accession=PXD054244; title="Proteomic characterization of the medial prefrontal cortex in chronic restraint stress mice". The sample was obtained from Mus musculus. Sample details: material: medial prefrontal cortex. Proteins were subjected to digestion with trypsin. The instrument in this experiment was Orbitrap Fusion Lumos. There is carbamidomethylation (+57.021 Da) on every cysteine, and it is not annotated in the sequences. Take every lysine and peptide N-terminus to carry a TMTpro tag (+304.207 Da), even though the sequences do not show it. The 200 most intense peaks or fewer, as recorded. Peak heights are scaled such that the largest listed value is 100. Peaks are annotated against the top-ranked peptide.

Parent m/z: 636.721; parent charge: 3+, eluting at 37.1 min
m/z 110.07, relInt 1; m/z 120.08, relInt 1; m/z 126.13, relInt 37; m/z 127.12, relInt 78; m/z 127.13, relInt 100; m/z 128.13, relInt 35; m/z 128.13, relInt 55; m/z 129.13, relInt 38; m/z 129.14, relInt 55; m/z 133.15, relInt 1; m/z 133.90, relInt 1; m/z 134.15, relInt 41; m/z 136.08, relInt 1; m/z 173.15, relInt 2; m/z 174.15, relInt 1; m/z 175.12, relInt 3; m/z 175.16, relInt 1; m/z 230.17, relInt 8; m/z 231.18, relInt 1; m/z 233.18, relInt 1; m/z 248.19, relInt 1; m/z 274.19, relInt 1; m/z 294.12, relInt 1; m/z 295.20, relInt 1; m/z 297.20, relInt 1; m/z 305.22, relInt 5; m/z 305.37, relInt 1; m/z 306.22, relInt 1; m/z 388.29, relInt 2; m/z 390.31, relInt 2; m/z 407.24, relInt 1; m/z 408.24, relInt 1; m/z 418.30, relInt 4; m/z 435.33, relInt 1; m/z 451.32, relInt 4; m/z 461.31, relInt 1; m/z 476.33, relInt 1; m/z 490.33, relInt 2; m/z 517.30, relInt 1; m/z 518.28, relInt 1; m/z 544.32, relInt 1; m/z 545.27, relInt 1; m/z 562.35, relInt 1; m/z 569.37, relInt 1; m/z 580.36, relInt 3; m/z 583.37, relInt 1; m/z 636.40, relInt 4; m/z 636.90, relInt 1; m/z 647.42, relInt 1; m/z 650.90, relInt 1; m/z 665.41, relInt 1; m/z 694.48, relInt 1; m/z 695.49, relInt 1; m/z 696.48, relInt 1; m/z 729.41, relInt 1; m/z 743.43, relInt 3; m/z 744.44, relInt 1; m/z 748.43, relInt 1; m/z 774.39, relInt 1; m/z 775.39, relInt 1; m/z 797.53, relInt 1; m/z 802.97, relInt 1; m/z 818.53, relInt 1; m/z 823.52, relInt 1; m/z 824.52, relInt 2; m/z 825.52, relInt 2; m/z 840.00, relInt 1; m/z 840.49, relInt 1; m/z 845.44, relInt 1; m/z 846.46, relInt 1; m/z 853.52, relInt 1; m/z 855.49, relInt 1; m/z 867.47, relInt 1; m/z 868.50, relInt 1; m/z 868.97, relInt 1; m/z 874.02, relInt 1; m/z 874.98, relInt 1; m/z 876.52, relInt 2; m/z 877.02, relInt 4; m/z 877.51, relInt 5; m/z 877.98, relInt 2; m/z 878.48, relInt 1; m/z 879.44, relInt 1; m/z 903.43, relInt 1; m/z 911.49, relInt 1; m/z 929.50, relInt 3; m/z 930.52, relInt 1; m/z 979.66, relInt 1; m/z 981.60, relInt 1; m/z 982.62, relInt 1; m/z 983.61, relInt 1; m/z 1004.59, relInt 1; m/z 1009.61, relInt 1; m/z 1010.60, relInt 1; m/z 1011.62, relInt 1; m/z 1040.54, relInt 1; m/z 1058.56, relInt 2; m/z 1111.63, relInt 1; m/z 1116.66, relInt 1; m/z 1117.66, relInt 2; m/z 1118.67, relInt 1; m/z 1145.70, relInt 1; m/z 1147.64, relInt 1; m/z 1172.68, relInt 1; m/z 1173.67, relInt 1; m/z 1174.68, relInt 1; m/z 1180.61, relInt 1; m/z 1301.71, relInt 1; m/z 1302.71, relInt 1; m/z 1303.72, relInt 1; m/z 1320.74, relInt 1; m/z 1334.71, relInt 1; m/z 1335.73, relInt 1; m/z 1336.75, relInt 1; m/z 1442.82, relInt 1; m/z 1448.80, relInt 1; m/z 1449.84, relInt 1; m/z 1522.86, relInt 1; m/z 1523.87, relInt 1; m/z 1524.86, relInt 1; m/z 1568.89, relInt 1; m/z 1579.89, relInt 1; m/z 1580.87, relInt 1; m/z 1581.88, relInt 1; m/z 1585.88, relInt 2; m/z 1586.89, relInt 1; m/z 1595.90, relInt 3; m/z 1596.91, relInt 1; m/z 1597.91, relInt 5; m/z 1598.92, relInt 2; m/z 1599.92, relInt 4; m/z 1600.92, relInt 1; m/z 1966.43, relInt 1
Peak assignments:
- y_1 +K, 451.32
- y_2 +E, 580.36
- y_3 +Y, 743.43
- y_4 +W, 929.50
- y_5 +E, 1058.56
- b_1 +I, 418.30
- b_3 +KE, 979.66
- b_3++, 490.33
- b_4++ +W, 583.37
- b_6++ +YE, 729.41
- y_2-H2O, 562.35
- y_4-H2O, 911.49
- y_5-H2O, 1040.54
- a_1, 390.31
- internal-KEW, 748.43
- Imm-Y, 136.08
- tag ion, 305.22
- reporter, 126.13
- reporter, 127.12
- reporter, 127.13
- reporter, 128.13
- reporter, 128.13
- reporter, 129.13
- reporter, 129.14
- reporter, 133.15
- reporter, 134.15
- tag ion isotope, 306.22
- y_3 isotope, 744.44
Rank 1: IKEWYEK
Certainty: very strong, 99%
Mods: only the fixed ones
Formula: C72[13C]21H145N13[15N]6O22
Explained intensity: 80%
Cleavages seen: 6 of 6
Measured neutral mass: 1907.141 Da
Residues whose order the peaks leave open: none